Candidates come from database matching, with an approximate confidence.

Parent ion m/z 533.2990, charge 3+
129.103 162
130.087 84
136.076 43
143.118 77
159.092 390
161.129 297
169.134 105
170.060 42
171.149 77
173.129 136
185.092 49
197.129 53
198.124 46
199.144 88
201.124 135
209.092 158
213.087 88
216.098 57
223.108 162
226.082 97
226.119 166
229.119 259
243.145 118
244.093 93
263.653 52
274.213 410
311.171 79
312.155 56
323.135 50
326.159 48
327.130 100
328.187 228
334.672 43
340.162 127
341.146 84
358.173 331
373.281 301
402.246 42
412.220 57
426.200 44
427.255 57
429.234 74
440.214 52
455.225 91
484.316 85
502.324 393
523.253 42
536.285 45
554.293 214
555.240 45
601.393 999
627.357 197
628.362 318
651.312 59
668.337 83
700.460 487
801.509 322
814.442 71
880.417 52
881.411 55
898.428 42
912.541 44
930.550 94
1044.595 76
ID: unknown

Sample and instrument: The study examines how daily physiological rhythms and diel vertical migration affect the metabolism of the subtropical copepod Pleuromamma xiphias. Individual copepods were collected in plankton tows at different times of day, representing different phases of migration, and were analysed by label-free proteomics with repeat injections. Conditions of this sample: organism: Pleuromamma xiphias; material: whole body (single copepod); setting: open ocean, subtropical Atlantic, plankton tow. Proteins were subjected to digestion with trypsin. Mass spectrometer Q Exactive, fragmentation HCD.